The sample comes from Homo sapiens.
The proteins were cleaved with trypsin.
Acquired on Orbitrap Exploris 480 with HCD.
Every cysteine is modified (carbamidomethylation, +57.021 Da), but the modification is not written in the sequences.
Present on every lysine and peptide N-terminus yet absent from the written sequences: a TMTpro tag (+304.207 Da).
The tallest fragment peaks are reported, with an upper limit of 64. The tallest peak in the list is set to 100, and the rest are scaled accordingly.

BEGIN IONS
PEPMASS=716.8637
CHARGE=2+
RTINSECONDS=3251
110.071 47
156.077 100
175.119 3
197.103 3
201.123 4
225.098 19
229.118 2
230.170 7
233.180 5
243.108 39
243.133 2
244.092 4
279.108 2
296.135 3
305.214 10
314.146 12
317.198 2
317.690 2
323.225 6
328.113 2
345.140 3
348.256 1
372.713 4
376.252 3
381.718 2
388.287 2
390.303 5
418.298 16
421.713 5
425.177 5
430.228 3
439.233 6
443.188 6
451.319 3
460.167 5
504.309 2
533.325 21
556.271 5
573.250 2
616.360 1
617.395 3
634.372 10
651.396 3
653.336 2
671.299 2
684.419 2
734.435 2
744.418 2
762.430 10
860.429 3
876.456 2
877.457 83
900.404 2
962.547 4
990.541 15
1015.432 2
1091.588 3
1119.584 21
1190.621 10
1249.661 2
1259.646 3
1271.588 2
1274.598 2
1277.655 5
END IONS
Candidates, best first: {"IDTQDIEASH": "99%"}
Monoisotopic mass: 1431.7166 Da
Protein's organism: Homo sapiens
Observed mass: 1431.713 Da
Specificity: one end was not made by the enzyme
Order not shown by the fragments: none
Marked peaks:
ion	m/z
y1	156.077
b5	877.457
imm H	110.071
y2	243.108
b2	533.325
b7	1119.584
y2-H2O	225.098
b1	418.298
b6	990.541
y3	314.146
b8	1190.621
b4	762.430
b3	634.372
tag ion	305.214
y4	443.188
y5	556.271
internal DTQD	460.167
b9	1277.655
a1	390.303
y4-H2O	425.177
internal DI-CO	201.123
a6	962.547
internal QD	244.092
y3-H2O	296.135
internal DTQ	345.140
b9-H2O	1259.646
a7	1091.588
b5-NH3	860.429
internal DI	229.118
internal IE	243.133
y8	900.404
a4	734.435
y6	671.299
b4-H2O	744.418
a9	1249.661
y9	1015.432
b3-H2O	616.360